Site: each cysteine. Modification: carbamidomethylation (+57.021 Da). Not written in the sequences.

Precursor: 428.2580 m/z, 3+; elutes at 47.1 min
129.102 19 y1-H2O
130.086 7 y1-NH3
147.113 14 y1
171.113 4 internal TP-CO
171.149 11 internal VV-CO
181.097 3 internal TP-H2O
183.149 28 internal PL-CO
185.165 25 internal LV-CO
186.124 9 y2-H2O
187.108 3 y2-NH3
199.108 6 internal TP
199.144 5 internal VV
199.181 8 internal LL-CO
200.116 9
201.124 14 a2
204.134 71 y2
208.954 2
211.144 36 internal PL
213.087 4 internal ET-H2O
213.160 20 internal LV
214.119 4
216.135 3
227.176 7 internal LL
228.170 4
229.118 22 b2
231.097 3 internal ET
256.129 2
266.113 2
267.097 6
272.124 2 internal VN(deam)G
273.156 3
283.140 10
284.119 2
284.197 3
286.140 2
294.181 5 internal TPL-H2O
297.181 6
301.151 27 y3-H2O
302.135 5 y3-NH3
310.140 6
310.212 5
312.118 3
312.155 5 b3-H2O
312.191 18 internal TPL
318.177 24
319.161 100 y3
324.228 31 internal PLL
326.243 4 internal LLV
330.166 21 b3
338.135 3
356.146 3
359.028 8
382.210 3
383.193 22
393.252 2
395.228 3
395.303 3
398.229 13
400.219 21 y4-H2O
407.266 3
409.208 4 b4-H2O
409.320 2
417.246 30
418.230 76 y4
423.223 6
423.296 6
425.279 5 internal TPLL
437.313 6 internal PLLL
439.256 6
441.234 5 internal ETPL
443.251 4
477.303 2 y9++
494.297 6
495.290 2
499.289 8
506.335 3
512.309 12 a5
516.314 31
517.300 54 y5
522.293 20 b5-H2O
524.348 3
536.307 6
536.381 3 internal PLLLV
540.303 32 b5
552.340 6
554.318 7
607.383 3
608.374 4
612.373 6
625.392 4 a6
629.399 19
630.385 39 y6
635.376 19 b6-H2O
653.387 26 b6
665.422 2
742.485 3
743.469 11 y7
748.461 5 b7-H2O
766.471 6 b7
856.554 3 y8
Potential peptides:
* VETPLLLVVN(deam)GK - very high, 99%
Mods: deamidation on N10 | Chemical formula: C59H103N13O18 | Intensity explained: 73% | Cleavages seen: 10 of 11 | Order not shown by the fragments: V1-E2

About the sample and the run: Sample: Homo sapiens. Digestion: trypsin. These are HCD spectra.